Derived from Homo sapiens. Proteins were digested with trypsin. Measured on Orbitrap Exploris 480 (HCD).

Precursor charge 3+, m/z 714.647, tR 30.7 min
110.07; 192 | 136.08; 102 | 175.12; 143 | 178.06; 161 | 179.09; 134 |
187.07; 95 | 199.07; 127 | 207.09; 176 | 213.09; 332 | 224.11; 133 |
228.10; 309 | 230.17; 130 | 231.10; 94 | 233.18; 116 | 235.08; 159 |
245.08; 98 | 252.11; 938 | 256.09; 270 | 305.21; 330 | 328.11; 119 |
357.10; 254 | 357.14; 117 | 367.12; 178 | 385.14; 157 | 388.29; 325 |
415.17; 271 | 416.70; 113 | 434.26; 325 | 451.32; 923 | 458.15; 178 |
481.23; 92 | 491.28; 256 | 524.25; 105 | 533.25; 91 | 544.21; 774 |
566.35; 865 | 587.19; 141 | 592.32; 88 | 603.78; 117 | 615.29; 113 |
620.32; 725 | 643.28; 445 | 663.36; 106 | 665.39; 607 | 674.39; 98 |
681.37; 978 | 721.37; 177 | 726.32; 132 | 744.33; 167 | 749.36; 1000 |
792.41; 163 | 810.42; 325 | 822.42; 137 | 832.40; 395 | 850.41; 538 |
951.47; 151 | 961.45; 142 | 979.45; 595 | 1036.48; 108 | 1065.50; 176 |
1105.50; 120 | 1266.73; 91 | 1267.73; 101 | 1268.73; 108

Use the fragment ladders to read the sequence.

The neutral mass calculated from the precursor m/z 714.647 and charge 3+ is 2140.919 Da.

From the C-terminus, the y series, with water plus one proton (19.018) as its origin:
y1 451.32: +432.30 = K(+304.21)
y2 566.35: +115.03 = D
y3 681.37: +115.02 = D
y4 810.42: +129.05 = E
Intact peptide (MH+) less the final y ion: 1331.51 = a stretch that the mass alone does not identify

b series, read from the N-terminus, beginning at a proton (1.007):
b1 434.26: +433.25 = E with the terminal +304.21
b2 491.28: +57.02 = G
b3 620.32: +129.04 = E
b4 749.36: +129.04 = E
b5 850.41: +101.05 = T
b6 979.45: +129.04 = E
b7 1036.48: +57.03 = G

Given the precursor mass, the b ion at 1036.48 and the y ion at 810.42 break bonds that are 296.03 apart: a stretch that the mass alone does not identify

Partial sequence: [TMTpro]-EGEETEG(296.03 Da)EDDK[TMTpro].

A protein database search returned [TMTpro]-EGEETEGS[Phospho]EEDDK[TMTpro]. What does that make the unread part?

S[Phospho]E accounts for the 296.03 gap (calc. 296.041).
The whole peptide comes to 2140.918 Da, against 2140.919 measured.

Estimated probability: 0.99
Fragment annotation: internal GE = 187.07, internal ET-H2O = 213.09, internal ET = 231.10, internal ED = 245.08, intact tag = 305.21, b1 = 434.26, y1 = 451.32, b2 = 491.28, y7-H3PO4^2 = 533.25, y2 = 566.35, a3 = 592.32, b3 = 620.32, y3-H2O = 663.36, y3 = 681.37, a4 = 721.37, b4 = 749.36, y4-H2O = 792.41, y4 = 810.42, a5 = 822.42, b5-H2O = 832.40, b5 = 850.41, a6 = 951.47, b6-H2O = 961.45, b6 = 979.45, b7 = 1036.48, y7-H3PO4 = 1065.50, b8-H3PO4 = 1105.50